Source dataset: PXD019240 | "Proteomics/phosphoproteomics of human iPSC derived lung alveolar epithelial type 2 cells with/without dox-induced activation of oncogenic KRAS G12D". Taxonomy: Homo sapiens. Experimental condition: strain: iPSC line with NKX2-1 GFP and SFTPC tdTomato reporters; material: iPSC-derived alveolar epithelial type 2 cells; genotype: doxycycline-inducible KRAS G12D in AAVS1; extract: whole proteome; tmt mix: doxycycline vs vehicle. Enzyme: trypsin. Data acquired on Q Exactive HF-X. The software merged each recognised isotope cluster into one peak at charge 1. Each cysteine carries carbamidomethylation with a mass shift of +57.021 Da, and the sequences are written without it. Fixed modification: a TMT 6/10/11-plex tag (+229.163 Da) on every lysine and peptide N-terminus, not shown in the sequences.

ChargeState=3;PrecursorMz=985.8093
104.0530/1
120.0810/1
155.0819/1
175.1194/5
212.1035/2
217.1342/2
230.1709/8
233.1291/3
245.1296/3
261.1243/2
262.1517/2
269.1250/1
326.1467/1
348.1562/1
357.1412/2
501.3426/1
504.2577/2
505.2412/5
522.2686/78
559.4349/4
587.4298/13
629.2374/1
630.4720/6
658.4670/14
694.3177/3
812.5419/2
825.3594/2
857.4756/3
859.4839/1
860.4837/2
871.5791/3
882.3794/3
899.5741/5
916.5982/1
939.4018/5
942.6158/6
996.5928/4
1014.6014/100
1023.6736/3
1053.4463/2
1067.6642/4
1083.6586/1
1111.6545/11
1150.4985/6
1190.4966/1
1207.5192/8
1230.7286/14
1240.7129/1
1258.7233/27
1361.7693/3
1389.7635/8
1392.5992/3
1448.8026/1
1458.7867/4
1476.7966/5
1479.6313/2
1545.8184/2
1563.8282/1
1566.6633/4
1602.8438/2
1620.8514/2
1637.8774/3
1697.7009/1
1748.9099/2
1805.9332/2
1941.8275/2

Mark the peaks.
175.1194 -> y1 +R, 262.1517 -> y2 +S, 522.2686 -> y4 +PY, 694.3177 -> y6 +GD, 825.3594 -> y7 +M, 882.3794 -> y8 +G, 939.4018 -> y9 +G, 1053.4463 -> y10 +N, 1150.4985 -> y11 +P, 1207.5192 -> y12 +G, 1392.5992 -> y14 +GQ, 1479.6313 -> y15 +S, 1566.6633 -> y16 +S, 1697.7009 -> y17 +M, 1941.8275 -> y19 +PF, 587.4298 -> b1 +K, 658.4670 -> b2 +A, 812.5419 -> b4 +PG, 899.5741 -> b5 +S, 1014.6014 -> b6 +D, 1111.6545 -> b7 +P, 1258.7233 -> b8 +F, 1389.7635 -> b9 +M, 1476.7966 -> b10 +S, 1563.8282 -> b11 +S, 1620.8514 -> b12 +G, 1748.9099 -> b13 +Q, 1805.9332 -> b14 +G, 504.2577 -> y4-H2O, 505.2412 -> y4-NH3, 1190.4966 -> y12-NH3, 996.5928 -> b6-H2O, 1240.7129 -> b8-H2O, 1458.7867 -> b10-H2O, 1545.8184 -> b11-H2O, 1602.8438 -> b12-H2O, 559.4349 -> a1, 630.4720 -> a2, 871.5791 -> a5, 1083.6586 -> a7, 1230.7286 -> a8, 1361.7693 -> a9, 1448.8026 -> a10, 155.0819 -> internal-PG, 212.1035 -> internal-PN, 217.1342 -> internal-PF-CO, 233.1291 -> internal-PY-CO, 245.1296 -> internal-PF, 261.1243 -> internal-PY, 269.1250 -> internal-GPN, 326.1467 -> internal-GPNG, 348.1562 -> internal-PYS, 357.1412 -> internal-PGSD, 104.0530 -> M immonium, 120.0810 -> F immonium, 230.1709 -> cleaved tag

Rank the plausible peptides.
KAPGSDPFMSSGQGPNGGMGDPYSR - 99%

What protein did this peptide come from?
AT-rich interactive domain-containing protein 1A (ARID1A, O14497), residues 1238 to 1262.

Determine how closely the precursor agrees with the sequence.
Referenced to the computed m/z of 985.8092, the error is +0.1 ppm.